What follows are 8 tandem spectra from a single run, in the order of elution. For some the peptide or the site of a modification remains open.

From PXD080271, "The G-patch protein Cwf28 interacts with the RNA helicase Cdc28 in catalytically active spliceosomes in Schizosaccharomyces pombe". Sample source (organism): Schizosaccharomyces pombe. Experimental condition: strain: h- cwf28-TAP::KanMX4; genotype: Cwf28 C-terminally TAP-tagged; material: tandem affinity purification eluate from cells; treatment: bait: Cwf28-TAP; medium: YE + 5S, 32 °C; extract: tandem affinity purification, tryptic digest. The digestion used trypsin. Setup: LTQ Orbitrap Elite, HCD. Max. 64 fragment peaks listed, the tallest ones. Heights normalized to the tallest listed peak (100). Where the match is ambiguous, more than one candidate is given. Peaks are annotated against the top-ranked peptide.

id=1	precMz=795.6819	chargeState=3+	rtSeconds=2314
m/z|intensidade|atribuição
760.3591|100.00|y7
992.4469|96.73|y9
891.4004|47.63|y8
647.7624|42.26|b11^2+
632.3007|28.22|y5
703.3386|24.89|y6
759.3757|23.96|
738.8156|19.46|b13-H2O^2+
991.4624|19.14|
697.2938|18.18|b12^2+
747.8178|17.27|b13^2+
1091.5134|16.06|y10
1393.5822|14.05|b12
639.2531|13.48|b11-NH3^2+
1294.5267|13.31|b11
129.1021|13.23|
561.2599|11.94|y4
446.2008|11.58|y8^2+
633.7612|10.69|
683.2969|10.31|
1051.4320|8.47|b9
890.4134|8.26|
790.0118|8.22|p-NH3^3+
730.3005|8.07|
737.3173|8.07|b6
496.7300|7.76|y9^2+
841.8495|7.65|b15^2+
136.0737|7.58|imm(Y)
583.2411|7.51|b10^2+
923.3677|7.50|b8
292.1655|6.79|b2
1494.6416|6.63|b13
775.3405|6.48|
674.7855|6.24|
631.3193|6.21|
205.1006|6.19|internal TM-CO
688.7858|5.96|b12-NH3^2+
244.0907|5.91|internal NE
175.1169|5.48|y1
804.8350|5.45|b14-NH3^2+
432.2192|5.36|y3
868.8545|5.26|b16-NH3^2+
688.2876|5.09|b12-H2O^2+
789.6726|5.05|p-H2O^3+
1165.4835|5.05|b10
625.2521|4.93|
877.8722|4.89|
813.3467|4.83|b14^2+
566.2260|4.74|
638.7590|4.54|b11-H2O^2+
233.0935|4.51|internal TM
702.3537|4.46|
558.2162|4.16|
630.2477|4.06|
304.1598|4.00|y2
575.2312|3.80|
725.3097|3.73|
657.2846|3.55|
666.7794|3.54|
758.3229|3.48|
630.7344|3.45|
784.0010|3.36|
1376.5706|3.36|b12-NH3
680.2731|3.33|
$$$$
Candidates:
1. YKDSNEGEQNEVTMGAAEQQ[+0.9840]R [probable]
2. YKDSNEGEQNEVTMGAAEQ[+0.9840]QR [outside chance]
Positional isomers that this scan does not fully resolve.
Calculated mass: 2384.0186 Da; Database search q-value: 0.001

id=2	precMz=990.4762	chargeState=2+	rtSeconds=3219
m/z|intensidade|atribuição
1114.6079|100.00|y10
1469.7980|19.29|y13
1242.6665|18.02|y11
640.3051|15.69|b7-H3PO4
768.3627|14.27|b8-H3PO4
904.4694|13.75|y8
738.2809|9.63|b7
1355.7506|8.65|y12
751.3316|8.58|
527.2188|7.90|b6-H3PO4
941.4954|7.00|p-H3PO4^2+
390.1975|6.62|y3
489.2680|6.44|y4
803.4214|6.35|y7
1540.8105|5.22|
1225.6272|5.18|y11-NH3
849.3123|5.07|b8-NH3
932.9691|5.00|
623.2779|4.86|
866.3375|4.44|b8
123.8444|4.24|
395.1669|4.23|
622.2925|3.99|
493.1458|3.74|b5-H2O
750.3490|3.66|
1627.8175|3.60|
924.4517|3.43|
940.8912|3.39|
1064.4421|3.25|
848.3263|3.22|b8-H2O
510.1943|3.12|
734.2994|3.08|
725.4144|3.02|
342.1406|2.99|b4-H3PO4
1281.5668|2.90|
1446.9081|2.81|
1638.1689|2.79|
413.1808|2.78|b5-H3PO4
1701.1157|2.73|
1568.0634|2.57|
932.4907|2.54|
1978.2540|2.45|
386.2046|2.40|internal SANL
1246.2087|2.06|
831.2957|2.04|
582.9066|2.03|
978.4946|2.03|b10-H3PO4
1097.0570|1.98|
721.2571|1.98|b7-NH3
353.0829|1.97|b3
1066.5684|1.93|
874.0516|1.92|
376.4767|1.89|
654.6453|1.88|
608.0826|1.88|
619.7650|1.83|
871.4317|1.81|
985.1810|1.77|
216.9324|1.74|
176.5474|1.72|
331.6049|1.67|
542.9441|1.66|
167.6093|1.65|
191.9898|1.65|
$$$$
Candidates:
1. S[+79.9663]ANSANLQPITTNVVNEK [probable]
Calculated mass: 1978.9361 Da; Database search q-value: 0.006

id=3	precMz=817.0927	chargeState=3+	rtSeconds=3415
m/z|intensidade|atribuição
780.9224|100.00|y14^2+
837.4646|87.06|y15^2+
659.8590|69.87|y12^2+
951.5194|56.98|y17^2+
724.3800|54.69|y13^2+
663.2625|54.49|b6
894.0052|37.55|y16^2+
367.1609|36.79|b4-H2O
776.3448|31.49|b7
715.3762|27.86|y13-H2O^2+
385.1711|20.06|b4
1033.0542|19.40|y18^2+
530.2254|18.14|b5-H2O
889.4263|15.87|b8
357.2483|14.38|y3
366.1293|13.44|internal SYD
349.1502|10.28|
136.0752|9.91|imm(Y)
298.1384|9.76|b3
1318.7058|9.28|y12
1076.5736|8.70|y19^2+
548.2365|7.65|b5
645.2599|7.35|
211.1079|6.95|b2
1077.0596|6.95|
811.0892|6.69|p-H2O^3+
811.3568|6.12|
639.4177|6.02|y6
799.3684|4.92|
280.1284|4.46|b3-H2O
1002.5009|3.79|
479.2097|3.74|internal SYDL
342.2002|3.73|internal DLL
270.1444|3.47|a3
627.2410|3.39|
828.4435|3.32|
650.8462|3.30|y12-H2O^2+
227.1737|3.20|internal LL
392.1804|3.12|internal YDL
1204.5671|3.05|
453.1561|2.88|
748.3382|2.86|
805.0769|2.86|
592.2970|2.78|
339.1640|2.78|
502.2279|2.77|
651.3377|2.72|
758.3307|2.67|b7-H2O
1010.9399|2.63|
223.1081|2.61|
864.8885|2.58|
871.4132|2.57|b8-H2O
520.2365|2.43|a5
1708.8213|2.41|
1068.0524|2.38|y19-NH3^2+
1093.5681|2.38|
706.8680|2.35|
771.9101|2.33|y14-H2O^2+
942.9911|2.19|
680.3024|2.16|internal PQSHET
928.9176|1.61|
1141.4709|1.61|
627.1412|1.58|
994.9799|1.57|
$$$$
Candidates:
1. LN[-17.0265]SSYDLLIEPQSHETPGKPLK [favoured]

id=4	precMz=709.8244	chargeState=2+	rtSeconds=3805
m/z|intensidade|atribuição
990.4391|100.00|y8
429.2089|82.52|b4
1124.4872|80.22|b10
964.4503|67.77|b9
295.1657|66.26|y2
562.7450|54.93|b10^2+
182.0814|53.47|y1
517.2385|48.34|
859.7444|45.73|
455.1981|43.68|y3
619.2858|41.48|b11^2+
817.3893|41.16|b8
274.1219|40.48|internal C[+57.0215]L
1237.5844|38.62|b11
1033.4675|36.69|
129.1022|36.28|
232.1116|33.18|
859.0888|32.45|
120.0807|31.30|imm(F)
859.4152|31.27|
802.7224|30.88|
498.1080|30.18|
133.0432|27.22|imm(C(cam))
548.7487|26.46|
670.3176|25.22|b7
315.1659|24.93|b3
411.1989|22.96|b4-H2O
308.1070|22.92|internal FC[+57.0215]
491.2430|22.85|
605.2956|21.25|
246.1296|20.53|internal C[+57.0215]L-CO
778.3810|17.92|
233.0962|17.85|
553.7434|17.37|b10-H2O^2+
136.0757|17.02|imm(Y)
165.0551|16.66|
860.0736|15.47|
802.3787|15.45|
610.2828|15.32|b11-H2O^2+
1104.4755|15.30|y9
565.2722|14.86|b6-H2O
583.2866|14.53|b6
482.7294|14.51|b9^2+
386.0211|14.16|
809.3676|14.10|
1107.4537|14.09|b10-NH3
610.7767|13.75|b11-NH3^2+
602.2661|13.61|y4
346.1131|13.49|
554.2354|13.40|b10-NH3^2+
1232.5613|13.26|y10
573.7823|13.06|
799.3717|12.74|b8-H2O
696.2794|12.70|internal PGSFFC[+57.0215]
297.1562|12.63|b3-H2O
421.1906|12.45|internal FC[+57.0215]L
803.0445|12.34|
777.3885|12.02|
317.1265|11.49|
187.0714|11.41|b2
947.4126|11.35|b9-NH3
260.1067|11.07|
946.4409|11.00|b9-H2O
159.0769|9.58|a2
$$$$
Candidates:
1. ADKNPGSFFC[+57.0215]LY [secure]
Calculated mass: 1417.6336 Da; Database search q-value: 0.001

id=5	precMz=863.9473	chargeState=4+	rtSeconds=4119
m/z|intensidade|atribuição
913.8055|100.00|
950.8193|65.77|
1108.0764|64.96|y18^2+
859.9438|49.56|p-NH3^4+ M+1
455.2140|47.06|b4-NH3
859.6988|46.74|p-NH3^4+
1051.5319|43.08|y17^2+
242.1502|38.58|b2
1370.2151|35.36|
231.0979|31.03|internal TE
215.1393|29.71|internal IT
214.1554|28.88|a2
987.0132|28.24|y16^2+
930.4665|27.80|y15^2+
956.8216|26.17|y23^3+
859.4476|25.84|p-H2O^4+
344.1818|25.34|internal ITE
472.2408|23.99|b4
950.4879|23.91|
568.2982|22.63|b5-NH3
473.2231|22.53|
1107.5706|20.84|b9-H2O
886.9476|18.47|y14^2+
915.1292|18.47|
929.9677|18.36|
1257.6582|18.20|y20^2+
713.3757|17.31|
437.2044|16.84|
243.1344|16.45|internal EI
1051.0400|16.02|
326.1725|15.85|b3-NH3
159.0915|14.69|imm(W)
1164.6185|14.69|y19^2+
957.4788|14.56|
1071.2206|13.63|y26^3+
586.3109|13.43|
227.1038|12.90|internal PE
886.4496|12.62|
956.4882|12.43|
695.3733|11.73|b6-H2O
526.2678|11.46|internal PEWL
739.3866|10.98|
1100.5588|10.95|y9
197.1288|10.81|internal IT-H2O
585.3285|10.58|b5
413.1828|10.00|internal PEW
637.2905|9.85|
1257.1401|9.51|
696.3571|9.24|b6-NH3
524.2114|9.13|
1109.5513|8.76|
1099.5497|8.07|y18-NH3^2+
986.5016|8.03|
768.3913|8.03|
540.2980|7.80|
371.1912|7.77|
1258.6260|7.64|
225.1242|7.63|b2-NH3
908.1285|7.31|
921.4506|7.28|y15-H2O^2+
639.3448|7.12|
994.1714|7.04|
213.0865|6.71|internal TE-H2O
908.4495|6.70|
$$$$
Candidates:
1. QITEIQPEWLLEISPHYFKPENIEELQ[+0.9840]K [uncertain]
2. QITEIQPEWLLEISPHYFKPEN[+0.9840]IEELQK [outside chance]
Positional isomers that this scan does not fully resolve.

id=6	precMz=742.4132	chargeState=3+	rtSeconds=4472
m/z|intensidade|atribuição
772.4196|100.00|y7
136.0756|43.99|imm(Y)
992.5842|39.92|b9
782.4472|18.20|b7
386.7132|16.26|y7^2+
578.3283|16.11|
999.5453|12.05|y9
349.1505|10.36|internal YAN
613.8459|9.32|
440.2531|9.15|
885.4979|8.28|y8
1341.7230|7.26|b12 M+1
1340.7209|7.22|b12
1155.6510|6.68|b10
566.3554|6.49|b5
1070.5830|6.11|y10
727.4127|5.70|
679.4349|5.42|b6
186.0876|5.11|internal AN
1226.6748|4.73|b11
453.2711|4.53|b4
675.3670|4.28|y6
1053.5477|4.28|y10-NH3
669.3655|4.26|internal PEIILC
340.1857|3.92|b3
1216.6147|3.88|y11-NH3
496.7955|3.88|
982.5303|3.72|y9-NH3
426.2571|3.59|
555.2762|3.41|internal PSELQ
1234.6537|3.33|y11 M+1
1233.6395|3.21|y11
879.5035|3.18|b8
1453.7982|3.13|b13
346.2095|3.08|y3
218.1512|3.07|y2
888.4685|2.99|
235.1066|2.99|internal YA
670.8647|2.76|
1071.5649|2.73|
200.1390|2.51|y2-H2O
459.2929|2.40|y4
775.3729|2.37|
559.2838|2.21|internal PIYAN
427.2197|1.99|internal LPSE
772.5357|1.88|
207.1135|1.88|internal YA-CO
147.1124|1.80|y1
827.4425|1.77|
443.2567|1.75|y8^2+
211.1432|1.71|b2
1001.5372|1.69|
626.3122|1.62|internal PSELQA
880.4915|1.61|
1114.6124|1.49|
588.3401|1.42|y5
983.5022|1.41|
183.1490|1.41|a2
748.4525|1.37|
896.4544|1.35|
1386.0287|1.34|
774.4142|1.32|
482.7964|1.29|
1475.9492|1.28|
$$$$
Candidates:
1. IPEIILCPIYANLPSELQAK [probable]
2. PIEIILCPIYANLPSELQAK [outside chance]
These differ by one swap of neighbours.
Calculated mass: 2224.2177 Da; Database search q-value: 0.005

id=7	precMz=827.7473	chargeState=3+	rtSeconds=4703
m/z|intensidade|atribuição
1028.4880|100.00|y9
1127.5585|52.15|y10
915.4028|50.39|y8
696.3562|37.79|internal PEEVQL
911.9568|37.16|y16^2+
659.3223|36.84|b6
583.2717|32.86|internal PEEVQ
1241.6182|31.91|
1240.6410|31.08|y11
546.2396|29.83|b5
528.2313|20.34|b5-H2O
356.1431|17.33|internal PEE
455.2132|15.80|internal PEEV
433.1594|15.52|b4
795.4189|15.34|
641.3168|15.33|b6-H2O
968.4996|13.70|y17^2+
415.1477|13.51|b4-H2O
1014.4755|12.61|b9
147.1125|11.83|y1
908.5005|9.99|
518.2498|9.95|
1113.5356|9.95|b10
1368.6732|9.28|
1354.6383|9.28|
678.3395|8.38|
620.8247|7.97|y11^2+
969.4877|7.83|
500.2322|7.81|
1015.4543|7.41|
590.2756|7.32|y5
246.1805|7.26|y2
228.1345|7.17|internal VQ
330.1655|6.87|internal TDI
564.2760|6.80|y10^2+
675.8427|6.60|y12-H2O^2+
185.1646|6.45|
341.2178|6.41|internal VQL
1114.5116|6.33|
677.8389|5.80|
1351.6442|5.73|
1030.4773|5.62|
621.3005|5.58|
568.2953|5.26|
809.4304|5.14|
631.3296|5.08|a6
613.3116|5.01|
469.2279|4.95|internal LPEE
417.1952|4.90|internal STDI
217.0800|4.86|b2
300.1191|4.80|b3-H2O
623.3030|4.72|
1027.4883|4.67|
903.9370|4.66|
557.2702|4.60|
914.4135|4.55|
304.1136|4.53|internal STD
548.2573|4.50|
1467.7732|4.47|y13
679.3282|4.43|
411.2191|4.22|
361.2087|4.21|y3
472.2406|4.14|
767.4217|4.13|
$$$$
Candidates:
1. ESTDILPEEVQLVLN[-17.0265]DLNDDVK [favoured]

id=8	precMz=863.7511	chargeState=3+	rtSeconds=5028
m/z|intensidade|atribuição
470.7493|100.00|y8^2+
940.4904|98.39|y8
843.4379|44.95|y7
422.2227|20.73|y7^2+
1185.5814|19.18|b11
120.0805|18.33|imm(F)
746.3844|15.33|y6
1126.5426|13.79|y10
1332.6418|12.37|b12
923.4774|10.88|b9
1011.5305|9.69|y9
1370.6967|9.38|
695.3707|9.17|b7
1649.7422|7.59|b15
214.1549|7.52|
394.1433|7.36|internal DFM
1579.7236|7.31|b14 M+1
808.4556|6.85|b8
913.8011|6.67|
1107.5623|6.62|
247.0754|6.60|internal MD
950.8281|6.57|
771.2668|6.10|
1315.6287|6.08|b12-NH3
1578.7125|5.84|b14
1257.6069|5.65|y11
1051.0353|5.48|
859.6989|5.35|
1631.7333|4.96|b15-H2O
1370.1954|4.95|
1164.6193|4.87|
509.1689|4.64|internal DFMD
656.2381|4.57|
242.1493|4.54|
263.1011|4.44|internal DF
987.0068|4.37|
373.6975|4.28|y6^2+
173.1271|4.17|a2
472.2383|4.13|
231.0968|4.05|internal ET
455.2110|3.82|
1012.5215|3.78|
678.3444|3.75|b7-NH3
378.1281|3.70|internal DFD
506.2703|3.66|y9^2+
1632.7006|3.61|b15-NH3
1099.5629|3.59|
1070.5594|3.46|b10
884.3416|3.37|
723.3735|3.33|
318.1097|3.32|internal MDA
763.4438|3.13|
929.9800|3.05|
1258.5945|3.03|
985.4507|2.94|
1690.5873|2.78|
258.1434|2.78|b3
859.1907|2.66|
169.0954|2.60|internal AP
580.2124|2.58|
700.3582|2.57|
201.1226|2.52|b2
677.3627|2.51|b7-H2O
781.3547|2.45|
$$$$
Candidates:
1. SLGIN[-17.0265]NLLDFDFMDAPPPETLMR [outside chance]
2. SLGINN[-17.0265]LLDFDFMDAPPPETLMR [outside chance]
Positional isomers that this scan does not fully resolve.